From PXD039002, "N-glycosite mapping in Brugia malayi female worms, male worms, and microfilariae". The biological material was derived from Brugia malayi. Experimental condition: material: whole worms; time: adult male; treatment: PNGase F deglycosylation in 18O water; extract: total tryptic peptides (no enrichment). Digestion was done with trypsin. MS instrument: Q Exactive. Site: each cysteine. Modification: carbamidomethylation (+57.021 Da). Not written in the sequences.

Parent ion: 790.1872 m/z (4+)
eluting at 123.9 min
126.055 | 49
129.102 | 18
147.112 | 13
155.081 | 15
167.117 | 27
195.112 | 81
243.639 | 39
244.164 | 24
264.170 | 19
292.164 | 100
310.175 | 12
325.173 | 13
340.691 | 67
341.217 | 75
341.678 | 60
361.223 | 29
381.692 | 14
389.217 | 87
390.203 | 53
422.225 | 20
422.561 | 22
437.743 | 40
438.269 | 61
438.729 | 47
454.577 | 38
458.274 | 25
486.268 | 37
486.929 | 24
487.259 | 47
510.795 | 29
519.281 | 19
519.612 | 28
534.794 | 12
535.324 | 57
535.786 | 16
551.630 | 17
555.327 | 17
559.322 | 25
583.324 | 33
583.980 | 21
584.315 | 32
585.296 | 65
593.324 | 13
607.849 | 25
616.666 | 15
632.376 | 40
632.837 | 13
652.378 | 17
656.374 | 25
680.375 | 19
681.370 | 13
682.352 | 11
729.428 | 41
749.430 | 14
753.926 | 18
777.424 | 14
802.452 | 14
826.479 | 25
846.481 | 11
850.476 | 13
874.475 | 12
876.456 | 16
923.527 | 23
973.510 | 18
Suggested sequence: KQEQAPPPPPPPPPPPPPPPPPPPPPPPPPK
ID confidence: 99%
Other possibilities: none in contention
PTMs: none
Precursor mass error: +1.0 ppm
Explained intensity: 65%
Bond coverage: 23 of 30
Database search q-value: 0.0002
From protein: Bm6563 (Bm6563, A0A4E9F1V4)
Protein positions: 37-67
Order taken from the database: K1-A5
What each peak is:
147.112: y1
244.164: y2
341.217: y3
438.269: y4
535.324: y5
632.376: y6
729.428: y7
826.479: y8
923.527: y9
510.795: y10^2+
559.322: y11^2+
607.849: y12^2+
656.374: y13^2+
850.476: y17^2+
585.296: b5
682.352: b6
341.678: b6^2+
390.203: b7^2+
876.456: b8
438.729: b8^2+
973.510: b9
487.259: b9^2+
535.786: b10^2+
584.315: b11^2+
632.837: b12^2+
681.370: b13^2+
129.102: y1-H2O
381.692: b7-NH3^2+
167.117: int. PP-CO
195.112: int. PP
292.164: int. PPP
389.217: int. PPPP
486.268: int. PPPPP
583.324: int. PPPPPP